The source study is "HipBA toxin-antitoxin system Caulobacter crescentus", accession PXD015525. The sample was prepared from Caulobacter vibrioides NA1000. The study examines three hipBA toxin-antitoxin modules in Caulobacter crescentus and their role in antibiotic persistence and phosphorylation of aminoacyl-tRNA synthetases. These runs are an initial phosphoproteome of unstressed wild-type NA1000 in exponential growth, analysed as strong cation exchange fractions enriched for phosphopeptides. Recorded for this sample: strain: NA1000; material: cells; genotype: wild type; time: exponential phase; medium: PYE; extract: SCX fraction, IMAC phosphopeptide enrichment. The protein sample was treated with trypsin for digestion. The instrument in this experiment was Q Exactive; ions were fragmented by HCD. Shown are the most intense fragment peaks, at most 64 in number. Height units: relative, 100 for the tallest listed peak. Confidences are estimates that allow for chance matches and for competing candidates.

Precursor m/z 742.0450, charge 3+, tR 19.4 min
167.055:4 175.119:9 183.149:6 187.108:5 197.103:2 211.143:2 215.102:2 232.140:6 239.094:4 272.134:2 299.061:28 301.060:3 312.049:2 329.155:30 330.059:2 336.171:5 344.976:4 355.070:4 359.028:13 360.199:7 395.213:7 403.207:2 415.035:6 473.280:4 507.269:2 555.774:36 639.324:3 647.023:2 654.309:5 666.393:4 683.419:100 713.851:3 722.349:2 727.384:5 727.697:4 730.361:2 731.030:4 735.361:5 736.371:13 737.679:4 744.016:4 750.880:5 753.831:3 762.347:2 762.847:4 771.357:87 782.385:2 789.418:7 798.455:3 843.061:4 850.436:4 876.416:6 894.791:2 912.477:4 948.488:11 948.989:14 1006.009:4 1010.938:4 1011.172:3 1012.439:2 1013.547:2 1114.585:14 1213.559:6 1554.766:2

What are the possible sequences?
GRDWRPVQDTTNDPIIANR (confidence 99%)

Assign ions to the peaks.
175.12 y1, 183.15 internal PI-28, 197.10 b2-17, 211.14 internal PI, 272.13 y2-17, 329.16 b3, 336.17 b5^2+, 360.20 y3, 473.28 y4, 507.27 y9^2+, 555.77 b9^2+, 654.31 b5-17, 666.39 y6-17, 683.42 y6, 713.85 b12^2+, 736.37 p-17^3+, 762.35 b13-18^2+, 762.85 b13-17^2+, 771.36 b13^2+, 798.46 y7, 850.44 b7-17, 876.42 b15^2+, 912.48 y8, 948.49 y16^2+, 948.99 y16^2+ isotope, 1006.01 y17^2+, 1013.55 y9, 1114.59 y10

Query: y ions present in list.
y1, y3, y4, y6, y7, y8, y9, y10, y16 and y17.

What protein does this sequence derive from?
M61 glycyl aminopeptidase (CCNA_03146, A0A0H3CCH2), residues 404 to 422.

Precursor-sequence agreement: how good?
A theoretical m/z of 742.0454 puts the error at -0.6 ppm.

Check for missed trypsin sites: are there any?
After R2; 1 in total.